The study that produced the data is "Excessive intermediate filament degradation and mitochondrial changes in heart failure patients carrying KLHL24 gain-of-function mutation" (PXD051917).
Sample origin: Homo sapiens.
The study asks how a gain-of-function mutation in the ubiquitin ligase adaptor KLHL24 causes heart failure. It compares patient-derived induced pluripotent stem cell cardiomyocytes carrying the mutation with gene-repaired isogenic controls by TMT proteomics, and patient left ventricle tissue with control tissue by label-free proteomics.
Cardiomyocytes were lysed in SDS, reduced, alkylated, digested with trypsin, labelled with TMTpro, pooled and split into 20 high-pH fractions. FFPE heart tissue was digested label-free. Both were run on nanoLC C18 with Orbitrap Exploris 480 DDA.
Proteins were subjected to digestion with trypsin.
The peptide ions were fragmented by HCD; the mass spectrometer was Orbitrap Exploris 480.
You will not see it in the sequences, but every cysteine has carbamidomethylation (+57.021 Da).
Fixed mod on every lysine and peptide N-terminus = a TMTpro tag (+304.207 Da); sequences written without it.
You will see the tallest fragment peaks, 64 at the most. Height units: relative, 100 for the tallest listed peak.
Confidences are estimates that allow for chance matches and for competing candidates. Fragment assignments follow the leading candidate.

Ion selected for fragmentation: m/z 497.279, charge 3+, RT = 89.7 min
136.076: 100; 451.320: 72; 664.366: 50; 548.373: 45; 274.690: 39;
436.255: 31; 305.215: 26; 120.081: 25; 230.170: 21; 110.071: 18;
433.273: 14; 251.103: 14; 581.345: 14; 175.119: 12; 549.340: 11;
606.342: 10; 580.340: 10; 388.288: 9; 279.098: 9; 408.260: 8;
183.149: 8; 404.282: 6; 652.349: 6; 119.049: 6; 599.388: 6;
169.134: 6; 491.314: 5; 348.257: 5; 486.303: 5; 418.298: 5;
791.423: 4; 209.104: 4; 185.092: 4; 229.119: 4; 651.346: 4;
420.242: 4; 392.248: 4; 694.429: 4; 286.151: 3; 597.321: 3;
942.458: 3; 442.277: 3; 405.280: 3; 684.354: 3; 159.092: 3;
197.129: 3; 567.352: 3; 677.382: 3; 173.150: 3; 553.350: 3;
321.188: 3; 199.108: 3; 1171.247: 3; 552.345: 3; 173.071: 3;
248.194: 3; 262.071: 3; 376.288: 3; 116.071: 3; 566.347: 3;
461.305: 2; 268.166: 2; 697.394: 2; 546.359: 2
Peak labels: y1 (451.320) | y2 (548.373) | y2++ (274.690) | b1 (436.255) | b2 (549.340) | b3 (664.366) | b5 (942.458) | a1 (408.260) | internal LD (229.119) | internal DY-CO (251.103) | internal DY (279.098) | immonium Y (136.076) | intact tag (305.215)
Top candidate: MLDYDPK
Match probability: 90%
Formula: C55[13C]14H110N10[15N]4O19S
Explained intensity: 59%
Taxon: Homo sapiens